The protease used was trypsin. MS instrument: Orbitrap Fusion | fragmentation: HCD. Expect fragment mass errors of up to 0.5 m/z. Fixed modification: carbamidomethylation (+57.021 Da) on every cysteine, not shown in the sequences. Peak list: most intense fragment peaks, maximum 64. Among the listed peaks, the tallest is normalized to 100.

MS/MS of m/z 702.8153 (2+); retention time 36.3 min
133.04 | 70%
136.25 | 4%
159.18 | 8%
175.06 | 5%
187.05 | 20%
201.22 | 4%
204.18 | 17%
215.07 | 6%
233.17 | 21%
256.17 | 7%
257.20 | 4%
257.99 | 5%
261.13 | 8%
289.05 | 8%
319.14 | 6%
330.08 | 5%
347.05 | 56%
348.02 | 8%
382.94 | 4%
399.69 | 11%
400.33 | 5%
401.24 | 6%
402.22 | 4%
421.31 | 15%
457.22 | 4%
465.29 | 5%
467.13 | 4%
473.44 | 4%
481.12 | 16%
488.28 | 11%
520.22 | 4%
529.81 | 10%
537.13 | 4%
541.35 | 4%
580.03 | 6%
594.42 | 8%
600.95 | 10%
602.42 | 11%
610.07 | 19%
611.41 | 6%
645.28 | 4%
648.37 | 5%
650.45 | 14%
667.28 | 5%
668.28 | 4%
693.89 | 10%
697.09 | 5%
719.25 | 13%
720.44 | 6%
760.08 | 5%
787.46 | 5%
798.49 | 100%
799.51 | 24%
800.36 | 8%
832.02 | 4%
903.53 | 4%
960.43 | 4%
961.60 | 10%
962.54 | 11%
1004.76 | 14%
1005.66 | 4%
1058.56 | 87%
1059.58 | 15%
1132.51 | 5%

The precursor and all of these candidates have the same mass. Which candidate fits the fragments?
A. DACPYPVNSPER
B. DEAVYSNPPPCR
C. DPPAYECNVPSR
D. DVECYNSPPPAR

A

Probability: 0.99
Ion assignments:
136.25,Imm-Y
159.18,a2
175.06,y1
187.05,b2
319.14,a3
347.05,b3
399.69,y7 2+
401.24,y3
488.28,y4
529.81,y9 2+
600.95,y10-H2O 2+
602.42,y5
610.07,y10 2+
693.89,precursor-H2O 2+
798.49,y7
799.51,y7 M+1
961.60,y8
1058.56,y9
1059.58,y9 M+1